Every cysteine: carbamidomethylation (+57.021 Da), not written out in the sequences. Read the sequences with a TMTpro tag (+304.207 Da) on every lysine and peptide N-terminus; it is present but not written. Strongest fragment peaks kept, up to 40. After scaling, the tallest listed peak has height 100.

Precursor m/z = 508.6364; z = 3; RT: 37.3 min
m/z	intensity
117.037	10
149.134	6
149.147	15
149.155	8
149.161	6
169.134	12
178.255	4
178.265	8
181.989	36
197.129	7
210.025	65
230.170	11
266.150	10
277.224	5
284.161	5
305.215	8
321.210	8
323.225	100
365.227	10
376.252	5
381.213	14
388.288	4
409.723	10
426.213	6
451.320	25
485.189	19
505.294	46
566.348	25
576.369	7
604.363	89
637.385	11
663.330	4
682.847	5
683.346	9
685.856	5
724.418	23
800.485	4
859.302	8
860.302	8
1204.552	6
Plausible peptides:
1) AEVPVSADK (prob. 99%)
Modified residues: only the fixed ones
Calculated monoisotopic mass: 1522.8852 Da
Mass error: +1.4 ppm
Bond coverage: 7 of 8
From protein: Protein angel homolog 2 (Angel2, Q8K1C0)
Position in protein: 432-440
Precursor neutral mass: 1522.887 Da
Fragment assignments: internal-PVS-H2O = 266.150; internal-PVS = 284.161; whole tag = 305.215; b1 = 376.252; y1 = 451.320; b2 = 505.294; y2 = 566.348; a3 = 576.369; b3 = 604.363; y3 = 637.385; y4 = 724.418; b5 = 800.485

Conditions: Sample: Mus musculus. Sample details: material: heart. Protease for the digest: trypsin. Mass spectrometer: Orbitrap Fusion Lumos. Fragmentation method: HCD.